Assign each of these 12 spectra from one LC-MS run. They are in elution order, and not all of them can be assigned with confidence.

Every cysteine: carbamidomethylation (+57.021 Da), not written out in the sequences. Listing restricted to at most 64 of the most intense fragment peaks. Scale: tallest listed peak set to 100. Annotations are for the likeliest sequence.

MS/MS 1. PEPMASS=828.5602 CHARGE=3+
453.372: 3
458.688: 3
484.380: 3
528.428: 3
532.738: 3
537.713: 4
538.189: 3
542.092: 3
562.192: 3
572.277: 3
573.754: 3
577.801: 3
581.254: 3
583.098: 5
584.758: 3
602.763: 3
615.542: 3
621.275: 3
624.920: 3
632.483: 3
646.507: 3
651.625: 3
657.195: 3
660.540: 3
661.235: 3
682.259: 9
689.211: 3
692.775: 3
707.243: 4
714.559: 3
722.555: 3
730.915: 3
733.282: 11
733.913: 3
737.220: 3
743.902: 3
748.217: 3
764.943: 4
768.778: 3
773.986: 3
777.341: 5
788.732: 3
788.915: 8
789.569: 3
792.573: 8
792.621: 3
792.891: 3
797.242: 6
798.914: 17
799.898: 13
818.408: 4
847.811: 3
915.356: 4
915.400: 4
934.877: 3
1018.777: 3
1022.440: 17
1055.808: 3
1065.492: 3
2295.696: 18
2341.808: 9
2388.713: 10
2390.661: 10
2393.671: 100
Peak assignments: no assignments
Candidate: unidentified

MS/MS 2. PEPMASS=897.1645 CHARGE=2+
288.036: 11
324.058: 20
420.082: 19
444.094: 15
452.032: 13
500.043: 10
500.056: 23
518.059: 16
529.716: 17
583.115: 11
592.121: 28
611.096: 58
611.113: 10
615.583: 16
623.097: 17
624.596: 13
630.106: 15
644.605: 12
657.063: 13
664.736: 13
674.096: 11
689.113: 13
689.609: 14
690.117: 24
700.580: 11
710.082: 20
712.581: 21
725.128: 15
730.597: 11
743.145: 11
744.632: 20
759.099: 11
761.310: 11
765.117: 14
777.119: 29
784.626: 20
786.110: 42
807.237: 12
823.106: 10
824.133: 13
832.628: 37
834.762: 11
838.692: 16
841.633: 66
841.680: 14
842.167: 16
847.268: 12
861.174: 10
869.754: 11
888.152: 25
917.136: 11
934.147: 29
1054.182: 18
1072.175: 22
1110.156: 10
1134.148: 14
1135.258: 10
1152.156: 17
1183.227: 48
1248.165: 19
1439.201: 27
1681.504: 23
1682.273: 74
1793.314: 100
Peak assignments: no assignments
Candidate: unknown

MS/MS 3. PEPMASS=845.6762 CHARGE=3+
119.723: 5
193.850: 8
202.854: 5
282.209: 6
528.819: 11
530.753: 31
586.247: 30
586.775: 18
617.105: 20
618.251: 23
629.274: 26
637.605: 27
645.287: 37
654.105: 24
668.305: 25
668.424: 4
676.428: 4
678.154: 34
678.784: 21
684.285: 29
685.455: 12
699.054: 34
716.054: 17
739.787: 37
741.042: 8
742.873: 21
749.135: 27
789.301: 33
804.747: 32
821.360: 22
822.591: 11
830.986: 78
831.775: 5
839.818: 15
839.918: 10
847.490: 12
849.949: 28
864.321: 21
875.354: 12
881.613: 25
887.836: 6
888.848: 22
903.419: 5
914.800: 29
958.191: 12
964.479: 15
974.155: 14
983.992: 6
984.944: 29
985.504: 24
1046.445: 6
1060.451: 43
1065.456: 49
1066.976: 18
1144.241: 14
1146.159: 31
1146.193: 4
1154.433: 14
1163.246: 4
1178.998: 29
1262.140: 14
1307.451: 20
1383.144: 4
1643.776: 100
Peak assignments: no assignments
Candidate: unidentified

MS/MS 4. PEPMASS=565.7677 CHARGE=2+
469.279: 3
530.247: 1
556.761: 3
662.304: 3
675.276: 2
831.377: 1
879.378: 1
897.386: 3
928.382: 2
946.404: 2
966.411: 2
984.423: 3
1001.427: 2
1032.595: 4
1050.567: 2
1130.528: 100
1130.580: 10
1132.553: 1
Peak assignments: no assignments
Candidate: unidentified

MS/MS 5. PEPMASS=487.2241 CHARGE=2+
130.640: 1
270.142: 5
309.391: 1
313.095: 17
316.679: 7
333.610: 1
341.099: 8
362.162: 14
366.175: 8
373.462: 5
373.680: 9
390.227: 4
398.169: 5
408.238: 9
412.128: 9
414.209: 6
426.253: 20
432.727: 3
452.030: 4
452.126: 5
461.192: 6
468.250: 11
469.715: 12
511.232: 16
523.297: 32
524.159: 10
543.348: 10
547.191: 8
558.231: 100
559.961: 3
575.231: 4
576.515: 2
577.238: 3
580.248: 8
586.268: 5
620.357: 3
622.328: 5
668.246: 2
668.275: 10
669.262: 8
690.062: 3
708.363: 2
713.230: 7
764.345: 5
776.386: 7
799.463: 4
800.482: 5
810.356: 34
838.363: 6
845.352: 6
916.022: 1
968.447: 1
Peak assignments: no assignments
Candidate: no reliable match

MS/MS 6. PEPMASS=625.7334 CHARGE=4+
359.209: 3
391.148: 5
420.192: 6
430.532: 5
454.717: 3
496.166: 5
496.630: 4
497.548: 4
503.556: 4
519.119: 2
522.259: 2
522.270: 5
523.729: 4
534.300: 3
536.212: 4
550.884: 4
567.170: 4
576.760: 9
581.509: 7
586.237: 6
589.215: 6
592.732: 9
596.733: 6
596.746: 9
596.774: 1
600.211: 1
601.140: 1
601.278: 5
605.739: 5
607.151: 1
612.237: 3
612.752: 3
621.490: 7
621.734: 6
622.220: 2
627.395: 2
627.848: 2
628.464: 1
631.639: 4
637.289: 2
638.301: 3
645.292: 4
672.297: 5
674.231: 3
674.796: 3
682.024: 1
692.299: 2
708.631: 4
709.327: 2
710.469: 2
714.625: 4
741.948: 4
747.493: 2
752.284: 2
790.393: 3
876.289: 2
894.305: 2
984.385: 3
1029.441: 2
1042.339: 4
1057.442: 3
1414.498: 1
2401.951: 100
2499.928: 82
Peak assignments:
359.209	y_3 +PSR
522.270	y_4 +Y
637.289	y_5 +D
454.717	y_7^2 +RD
536.212	y_13^3
714.625	y_17^3
894.305	b_6
576.760	y_10-NH3^2
876.289	b_6-H2O
621.490	precursor-NH3^4
2499.928	precursor
Candidate: DY[Phospho]TYRDY[Phospho]GHSSSRDDYPSR
ID confidence: 20%
Close rivals: DYTY[Phospho]RDY[Phospho]GHSSSRDDYPSR, probability 20%; DY[Phospho]TYRDYGHS[Phospho]SSRDDYPSR, probability 10%; DYTY[Phospho]RDYGHS[Phospho]SSRDDYPSR, probability 10%; anything else, probability 40%
The peaks do not settle the modification site.

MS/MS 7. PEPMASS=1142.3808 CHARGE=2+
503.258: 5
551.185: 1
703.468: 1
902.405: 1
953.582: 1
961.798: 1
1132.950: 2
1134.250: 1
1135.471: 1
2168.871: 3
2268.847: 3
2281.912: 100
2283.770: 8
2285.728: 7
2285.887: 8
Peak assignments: no assignments
Candidate: no peptide assigned

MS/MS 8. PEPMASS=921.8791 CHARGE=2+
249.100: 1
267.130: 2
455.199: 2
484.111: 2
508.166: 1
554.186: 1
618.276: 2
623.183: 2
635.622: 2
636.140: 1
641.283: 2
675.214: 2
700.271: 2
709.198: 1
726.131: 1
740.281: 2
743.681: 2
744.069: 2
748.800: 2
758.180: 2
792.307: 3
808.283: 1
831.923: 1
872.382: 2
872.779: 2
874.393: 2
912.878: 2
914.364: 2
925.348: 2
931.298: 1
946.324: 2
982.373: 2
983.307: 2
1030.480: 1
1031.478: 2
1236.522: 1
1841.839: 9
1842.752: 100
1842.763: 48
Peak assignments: no assignments
Candidate: no confident match

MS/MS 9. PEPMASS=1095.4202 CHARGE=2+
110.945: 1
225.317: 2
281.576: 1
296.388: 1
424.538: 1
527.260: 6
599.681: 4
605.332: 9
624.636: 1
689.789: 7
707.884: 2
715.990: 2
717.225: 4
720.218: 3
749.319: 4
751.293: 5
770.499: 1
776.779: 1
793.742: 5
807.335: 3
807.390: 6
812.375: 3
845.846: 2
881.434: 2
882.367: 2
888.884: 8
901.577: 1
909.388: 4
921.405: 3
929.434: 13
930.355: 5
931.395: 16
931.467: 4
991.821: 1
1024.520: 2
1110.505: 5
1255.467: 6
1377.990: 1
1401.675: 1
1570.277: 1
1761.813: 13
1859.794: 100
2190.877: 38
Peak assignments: no assignments
Candidate: unidentified

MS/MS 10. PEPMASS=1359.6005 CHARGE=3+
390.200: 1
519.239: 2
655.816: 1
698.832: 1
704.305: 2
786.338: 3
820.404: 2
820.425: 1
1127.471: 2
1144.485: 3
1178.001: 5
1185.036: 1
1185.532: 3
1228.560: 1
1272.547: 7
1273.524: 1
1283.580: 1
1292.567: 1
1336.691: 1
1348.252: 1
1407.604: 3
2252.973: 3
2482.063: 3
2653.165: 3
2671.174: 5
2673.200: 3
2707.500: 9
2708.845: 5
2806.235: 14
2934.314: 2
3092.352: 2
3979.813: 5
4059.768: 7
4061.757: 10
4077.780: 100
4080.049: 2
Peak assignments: no assignments
Candidate: not identified

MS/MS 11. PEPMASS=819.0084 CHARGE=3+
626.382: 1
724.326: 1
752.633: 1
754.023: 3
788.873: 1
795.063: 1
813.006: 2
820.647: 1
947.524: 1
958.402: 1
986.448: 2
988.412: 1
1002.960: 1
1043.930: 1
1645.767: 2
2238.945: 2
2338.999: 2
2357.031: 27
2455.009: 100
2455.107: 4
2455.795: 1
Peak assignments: no assignments
Candidate: not identified

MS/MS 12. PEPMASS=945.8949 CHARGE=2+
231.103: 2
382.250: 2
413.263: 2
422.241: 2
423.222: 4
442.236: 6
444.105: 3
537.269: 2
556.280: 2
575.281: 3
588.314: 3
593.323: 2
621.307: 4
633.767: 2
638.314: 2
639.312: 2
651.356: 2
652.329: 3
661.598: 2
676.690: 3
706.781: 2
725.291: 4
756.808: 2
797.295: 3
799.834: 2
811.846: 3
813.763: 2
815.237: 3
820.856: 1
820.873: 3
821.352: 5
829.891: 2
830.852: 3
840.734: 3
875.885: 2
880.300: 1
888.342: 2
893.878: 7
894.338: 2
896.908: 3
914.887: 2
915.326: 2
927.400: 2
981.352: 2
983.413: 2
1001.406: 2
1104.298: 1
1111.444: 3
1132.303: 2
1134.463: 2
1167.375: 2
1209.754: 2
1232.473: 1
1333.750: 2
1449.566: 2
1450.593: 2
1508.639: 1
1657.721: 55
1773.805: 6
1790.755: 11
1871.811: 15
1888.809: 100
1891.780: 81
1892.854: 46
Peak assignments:
423.222	y_3 +FEK
1508.639	y_12
1167.375	b_9-NH3
896.908	precursor-H3PO4^2
Candidate: KS[Phospho]SGEIVY[Phospho]CGQVFEK
ID confidence: 20%
Close rivals: KSS[Phospho]GEIVY[Phospho]CGQVFEK, probability 10%; anything else, probability 70%
The peaks do not settle the modification site.

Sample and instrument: The sample was prepared from Homo sapiens. Sample details: strain: HEK293T; material: cell lysate; extract: TiO2 phosphopeptide enrichment. enzyme=trypsin.